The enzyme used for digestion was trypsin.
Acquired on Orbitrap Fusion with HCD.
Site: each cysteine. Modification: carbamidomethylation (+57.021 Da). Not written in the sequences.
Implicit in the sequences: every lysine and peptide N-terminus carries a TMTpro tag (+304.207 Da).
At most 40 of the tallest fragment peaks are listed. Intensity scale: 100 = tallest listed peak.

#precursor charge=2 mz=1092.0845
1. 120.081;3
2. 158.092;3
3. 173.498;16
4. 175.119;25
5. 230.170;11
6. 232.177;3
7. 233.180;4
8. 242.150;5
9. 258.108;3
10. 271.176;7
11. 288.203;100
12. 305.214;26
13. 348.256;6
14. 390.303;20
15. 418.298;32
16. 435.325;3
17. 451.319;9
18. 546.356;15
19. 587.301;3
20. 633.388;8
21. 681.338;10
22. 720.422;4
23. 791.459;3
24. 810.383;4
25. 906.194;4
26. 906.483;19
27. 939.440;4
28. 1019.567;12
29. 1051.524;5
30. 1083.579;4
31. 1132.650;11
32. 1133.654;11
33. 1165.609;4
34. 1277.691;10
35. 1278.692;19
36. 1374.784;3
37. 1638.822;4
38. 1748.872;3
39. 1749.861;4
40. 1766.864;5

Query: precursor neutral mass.
Result 2182.154 Da; calc: (m/z − 1.00728) × 2.

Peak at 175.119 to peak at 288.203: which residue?
Spacing 113.084 -> leucine or isoleucine (L/I), residue mass 113.084.

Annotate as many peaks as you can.
175.12 [y1 +R], 288.20 [y2 +L], 681.34 [y5 +FMD], 810.38 [y6 +E], 1051.52 [y8 +IQ], 1277.69 [y10 +LI], 418.30 [b1 +I], 546.36 [b2 +Q], 633.39 [b3 +S], 720.42 [b4 +S], 791.46 [b5 +A], 906.48 [b6 +D], 1019.57 [b7 +L], 1132.65 [b8 +I], 158.09 [y1-17], 271.18 [y2-17], 390.30 [a1], 1083.58 [precursor-17^2], 242.15 [int(IQ)], 258.11 [int(QE)], 120.08 [imm. F], 305.21 [cleaved tag], 1133.65 [b8 isotope]

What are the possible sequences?
IQSSADLIIQEFMDLR, 99%

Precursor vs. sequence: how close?
-3.8 ppm, based on a calculated m/z of 1092.0887.

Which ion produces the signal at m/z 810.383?
The peak at m/z 810.383 is assigned to y6, which represents the last 6 residues (EFMDLR), charge 1+.

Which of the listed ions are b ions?
b1, b2, b3, b4, b5, b6, b7 and b8.

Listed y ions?
y1, y2, y5, y6, y8 and y10.